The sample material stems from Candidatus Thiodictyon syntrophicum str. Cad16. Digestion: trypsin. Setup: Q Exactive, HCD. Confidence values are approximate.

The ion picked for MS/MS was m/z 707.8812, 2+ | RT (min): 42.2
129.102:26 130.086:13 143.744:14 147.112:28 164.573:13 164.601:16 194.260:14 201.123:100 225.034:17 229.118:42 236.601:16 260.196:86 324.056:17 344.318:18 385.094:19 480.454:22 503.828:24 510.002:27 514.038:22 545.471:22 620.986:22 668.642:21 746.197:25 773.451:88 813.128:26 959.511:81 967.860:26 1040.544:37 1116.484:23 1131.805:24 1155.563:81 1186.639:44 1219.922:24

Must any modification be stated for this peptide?
No, none.

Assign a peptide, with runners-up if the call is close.
#1 VEAGVADLREDIK (almost certain)

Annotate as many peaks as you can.
129.102 (y1-H2O), 130.086 (y1-NH3), 147.112 (y1), 201.123 (a2), 229.118 (b2), 260.196 (y2), 773.451 (y6), 959.511 (y8), 1040.544 (b10), 1155.563 (b11), 1186.639 (y11)

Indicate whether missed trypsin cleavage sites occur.
It contains 1, located after R9.

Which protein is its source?
General stress protein CsbD (THSYN_29615, A0A2K8UHU7), residues 43 to 55.

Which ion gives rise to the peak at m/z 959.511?
Peak at m/z 959.511, assigned y8: the last 8 residues (ADLREDIK), charge 1+.

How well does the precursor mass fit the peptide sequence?
Calculated m/z: 707.8805; error: +1.1 ppm.